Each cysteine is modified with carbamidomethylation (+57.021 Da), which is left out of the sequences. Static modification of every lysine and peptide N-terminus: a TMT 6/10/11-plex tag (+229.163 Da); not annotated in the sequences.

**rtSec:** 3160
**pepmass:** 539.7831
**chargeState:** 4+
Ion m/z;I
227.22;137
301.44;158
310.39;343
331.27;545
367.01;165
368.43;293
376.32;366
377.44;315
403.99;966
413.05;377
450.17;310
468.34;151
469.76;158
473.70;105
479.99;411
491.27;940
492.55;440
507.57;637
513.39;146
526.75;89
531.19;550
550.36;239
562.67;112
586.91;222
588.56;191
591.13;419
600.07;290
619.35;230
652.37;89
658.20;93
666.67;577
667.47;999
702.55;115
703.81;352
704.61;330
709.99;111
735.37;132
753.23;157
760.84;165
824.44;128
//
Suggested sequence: FFQTACDVPELQDK
P(correct): 0.99
Modified residues: only the fixed ones | Chemical formula: C91[13C]8H152N20[15N]2O29S | Monoisotopic mass: 2155.1025 Da | Precursor mass error: +0.4 ppm | Share of listed intensity explained: 38% | Cleavages seen: 10 of 13 | From protein: Ras GTPase-activating-like protein IQGAP1 (IQGAP1, P46940)
Assigned peaks:
491.27 → y2
666.67 → y9++
479.99 → y6++
376.32 → y1
703.81 → b10-H2O++
310.39 → y3++
600.07 → b8++
550.36 → b7++
619.35 → y3
586.91 → y8++
367.01 → y4++
753.23 → y11++ or b4
735.37 → b4-H2O
824.44 → b5
702.55 → y10++
652.37 → b3

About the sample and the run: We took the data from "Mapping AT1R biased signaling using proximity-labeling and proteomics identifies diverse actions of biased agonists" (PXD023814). Taxonomy: Homo sapiens. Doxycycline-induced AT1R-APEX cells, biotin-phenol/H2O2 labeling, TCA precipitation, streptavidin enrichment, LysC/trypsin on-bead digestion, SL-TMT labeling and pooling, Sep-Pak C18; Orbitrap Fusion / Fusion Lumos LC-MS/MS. Sample details: material: cells (streptavidin-enriched proximity-labeled proteins); genotype: doxycycline-inducible AT1R-APEX overexpression; extract: biotin-streptavidin enrichment; method: TMT multiplexed labeling, Orbitrap. For digestion, trypsin was used. Fragmentation was carried out by CID. Fragment tolerance: 0.5 m/z.